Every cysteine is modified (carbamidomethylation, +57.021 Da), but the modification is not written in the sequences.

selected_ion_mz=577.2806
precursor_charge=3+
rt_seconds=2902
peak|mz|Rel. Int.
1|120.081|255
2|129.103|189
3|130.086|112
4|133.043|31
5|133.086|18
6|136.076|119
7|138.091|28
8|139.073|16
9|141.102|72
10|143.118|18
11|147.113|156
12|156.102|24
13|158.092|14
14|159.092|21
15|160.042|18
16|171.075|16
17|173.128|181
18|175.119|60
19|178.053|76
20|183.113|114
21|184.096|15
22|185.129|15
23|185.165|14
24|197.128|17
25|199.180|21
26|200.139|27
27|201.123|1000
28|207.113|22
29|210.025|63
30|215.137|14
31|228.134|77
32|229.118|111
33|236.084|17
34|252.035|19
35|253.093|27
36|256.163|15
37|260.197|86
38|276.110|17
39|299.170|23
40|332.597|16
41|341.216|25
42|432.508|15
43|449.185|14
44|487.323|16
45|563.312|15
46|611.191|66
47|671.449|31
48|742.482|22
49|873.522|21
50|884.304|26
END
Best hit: DLESCHDMAALNILK
Confidence: confident, 99%
Could also be: -
Modifications: only the fixed ones
Formula: C72H120N20O25S2
Calculated monoisotopic mass: 1728.8175 Da
Precursor neutral mass: 1728.820 Da
Order taken from the database: D1-L2, E3-C5, H6-D7, A10-L11, N12-I13
Peak annotations:
129.103: y1-H2O
130.086: y1-NH3
133.043: imm C(cam)
147.113: y1
185.129: internal AL
200.139: internal LN-CO
201.123: a2
228.134: internal LN
229.118: b2
253.093: internal HD
260.197: y2
299.170: internal ALN
341.216: internal LNI
487.323: y4
563.312: y10^2
671.449: y6
742.482: y7
873.522: y8

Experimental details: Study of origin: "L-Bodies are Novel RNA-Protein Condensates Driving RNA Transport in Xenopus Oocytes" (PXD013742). Material from Xenopus laevis was analysed. Conditions of this sample: material: oocyte lysate, cross-linked, size-exclusion void-volume fractions; time: stage II oocyte. The peptides come from proteins digested with trypsin. The instrument was Q Exactive.